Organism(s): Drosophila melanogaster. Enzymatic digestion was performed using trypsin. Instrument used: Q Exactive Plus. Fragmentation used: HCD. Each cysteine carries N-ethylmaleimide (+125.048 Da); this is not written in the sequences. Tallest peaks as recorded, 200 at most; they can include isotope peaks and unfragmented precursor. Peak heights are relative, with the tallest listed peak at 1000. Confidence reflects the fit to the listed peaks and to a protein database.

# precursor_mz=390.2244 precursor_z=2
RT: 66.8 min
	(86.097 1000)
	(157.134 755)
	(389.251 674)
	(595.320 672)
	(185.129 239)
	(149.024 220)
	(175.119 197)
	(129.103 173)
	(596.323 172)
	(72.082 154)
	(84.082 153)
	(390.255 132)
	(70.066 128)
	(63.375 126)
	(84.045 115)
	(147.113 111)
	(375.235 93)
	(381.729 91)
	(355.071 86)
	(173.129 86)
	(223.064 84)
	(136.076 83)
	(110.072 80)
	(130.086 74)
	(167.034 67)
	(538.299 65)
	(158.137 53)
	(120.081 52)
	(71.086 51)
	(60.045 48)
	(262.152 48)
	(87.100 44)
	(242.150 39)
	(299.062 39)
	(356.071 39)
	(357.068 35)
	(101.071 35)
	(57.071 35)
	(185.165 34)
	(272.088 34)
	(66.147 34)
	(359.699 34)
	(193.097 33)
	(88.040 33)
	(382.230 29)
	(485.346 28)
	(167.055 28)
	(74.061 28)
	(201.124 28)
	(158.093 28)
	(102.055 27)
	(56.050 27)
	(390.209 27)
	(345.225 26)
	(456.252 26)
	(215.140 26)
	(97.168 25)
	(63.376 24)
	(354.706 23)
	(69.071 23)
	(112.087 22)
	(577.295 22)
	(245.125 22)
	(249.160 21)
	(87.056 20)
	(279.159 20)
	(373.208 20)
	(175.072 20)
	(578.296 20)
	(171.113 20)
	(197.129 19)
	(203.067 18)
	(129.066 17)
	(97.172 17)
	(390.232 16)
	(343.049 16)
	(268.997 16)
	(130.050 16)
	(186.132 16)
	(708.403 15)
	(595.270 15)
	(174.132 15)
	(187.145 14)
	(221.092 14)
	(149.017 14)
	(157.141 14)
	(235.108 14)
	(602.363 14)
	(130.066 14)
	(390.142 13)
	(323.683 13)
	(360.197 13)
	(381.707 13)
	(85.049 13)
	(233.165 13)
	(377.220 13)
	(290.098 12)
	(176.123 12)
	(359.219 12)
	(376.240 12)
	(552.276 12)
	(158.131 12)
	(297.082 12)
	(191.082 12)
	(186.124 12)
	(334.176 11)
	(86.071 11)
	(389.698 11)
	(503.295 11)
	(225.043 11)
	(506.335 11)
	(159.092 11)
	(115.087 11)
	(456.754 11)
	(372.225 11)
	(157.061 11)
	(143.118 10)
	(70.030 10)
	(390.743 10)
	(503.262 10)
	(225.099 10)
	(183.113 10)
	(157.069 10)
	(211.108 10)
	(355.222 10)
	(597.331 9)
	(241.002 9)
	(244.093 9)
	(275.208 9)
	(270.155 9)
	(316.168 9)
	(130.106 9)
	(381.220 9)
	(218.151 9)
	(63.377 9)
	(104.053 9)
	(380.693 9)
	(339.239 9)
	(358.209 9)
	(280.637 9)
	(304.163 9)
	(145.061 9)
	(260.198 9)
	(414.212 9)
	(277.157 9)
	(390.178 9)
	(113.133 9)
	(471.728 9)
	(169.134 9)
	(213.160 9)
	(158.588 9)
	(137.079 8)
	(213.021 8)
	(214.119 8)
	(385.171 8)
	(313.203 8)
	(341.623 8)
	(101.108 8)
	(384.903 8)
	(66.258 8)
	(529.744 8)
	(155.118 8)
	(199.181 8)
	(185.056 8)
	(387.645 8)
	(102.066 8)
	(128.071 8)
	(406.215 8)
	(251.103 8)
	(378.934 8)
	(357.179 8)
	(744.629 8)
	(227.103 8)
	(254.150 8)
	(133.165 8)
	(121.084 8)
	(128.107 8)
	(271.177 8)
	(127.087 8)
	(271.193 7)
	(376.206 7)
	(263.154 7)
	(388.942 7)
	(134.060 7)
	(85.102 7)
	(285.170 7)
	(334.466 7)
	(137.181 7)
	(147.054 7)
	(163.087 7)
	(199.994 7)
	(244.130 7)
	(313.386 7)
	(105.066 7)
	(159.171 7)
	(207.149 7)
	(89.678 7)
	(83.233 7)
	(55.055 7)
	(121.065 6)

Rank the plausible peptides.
{"ALGYISR": 0.99}

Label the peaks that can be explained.
86.097: L/I immonium, 157.134: a2, 595.320: y5, 185.129: b2, 175.119: y1, 596.323: y5 isotope, 375.235: y3, 173.129: int IS-CO, 136.076: Y immonium, 538.299: y4, 60.045: S immonium, 262.152: y2, 87.100: L/I immonium isotope, 242.150: b3, 193.097: int GY-CO, 201.124: int IS, 158.093: y1-NH3, 354.706: y6(2+), 112.087: R-NH3 immonium, 245.125: y2-NH3, 249.160: int YI-CO, 171.113: int LG, 186.132: b2 isotope, 708.403: y6, 174.132: int IS-CO isotope, 221.092: int GY, 381.707: precursor-NH3(2+), 176.123: y1 isotope, 376.240: y3 isotope, 334.176: int LGY, 143.118: int LG-CO, 183.113: int IS-H2O, 597.331: y5 2nd isotope, 381.220: precursor-H2O(2+), 358.209: y3-NH3, 277.157: int YI, 137.079: Y immonium isotope, 263.154: y2 isotope